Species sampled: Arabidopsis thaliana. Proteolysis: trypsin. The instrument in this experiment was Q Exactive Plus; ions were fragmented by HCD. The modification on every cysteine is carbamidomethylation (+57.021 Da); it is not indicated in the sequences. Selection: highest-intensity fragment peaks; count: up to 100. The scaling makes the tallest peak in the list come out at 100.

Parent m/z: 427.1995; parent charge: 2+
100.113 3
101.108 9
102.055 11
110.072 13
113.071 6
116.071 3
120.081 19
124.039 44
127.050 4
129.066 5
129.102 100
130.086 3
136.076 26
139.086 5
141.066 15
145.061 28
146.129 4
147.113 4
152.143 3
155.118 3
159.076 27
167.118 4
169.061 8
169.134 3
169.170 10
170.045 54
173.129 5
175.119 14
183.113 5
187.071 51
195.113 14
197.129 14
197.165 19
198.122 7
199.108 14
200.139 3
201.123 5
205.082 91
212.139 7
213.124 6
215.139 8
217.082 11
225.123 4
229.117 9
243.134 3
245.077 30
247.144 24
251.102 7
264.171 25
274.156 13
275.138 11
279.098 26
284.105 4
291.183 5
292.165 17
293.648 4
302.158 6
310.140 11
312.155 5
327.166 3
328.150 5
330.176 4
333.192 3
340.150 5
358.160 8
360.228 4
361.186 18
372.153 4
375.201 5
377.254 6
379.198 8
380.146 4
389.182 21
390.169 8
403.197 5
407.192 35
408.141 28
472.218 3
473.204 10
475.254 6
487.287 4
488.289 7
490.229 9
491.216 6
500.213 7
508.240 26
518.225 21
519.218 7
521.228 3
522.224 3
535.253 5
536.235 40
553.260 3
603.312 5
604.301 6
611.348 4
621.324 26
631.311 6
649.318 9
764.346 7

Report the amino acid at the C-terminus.
Alanine [A].

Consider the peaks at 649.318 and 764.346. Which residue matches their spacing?
Gap of 115.028 observed, consistent with residue mass 115.027 for aspartate (D).

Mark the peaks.
205.082 y2 +DA; 292.165 b2 +KY; 407.192 b3 +D; 536.235 b4 +E; 649.318 b5 +I; 764.346 b6 +D; 187.071 y2-H2O; 274.156 b2-H2O; 275.138 b2-NH3; 389.182 b3-H2O; 390.169 b3-NH3; 518.225 b4-H2O; 631.311 b5-H2O; 101.108 a1; 264.171 a2; 379.198 a3; 508.240 a4; 621.324 a5; 340.150 internal DEI-H2O; 358.160 internal DEI; 408.141 internal YDE; 102.055 Imm-E; 136.076 Imm-Y

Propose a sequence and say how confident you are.
1. KYDEIDA - very strong

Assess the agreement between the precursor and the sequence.
We calculate m/z 427.2005, so the error is -2.4 ppm.

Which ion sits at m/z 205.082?
That's y2 at m/z 205.082, in other words the last 2 residues (DA), charge 1+.

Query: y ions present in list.
y2.